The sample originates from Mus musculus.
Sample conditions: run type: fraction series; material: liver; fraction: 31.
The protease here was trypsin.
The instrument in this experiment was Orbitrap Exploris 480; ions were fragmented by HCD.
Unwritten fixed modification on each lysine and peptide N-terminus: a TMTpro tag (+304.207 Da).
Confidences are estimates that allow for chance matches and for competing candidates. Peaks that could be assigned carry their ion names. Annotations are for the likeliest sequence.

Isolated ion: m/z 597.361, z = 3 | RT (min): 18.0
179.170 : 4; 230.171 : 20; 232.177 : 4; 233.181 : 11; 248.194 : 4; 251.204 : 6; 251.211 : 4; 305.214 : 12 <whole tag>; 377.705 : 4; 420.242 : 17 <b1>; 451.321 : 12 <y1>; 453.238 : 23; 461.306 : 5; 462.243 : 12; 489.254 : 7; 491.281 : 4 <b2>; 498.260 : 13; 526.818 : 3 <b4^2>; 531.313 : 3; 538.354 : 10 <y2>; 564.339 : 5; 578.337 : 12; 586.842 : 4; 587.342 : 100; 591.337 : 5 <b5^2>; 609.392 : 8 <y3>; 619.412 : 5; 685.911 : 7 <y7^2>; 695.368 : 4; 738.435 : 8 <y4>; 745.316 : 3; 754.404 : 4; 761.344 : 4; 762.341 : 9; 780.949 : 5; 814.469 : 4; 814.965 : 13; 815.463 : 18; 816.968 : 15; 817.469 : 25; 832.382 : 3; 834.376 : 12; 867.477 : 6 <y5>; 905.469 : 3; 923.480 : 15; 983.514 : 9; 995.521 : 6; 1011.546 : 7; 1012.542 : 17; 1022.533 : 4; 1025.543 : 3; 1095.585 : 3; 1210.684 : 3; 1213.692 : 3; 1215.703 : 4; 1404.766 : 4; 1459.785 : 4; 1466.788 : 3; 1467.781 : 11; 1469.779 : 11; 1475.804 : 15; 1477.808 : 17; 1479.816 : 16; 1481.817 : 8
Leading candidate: DAKEEASK - 0.90
Mods: only the fixed ones; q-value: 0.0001; Source protein: Peptidyl-prolyl cis-trans isomerase FKBP5 (Fkbp5, Q64378); Location: 420-427; Observed mass: 1789.061 Da; Order not shown by the fragments: none